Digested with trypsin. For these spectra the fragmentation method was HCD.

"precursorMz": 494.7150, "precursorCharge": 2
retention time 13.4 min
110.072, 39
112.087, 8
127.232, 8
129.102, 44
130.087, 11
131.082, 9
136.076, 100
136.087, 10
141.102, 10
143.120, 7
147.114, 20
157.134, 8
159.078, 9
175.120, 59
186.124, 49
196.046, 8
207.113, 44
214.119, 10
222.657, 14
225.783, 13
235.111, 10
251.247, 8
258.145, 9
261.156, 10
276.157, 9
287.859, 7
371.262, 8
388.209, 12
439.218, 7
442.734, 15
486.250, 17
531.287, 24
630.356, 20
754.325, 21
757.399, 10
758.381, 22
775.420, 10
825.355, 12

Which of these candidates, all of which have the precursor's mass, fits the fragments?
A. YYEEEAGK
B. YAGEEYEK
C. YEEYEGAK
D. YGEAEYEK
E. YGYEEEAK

Choose B, YAGEEYEK. The matched b and y ions number 2 for A, 6 for B, 2 for C, 4 for D and 2 for E.

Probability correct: 98%
Labelled peaks: 147.11: y1, 276.16: y2, 439.22: y3, 754.33: y6, 825.36: y7, 235.11: b2, 129.10: y1-H2O, 130.09: y1-NH3, 258.15: y2-H2O, 207.11: a2, 136.08: immonium Y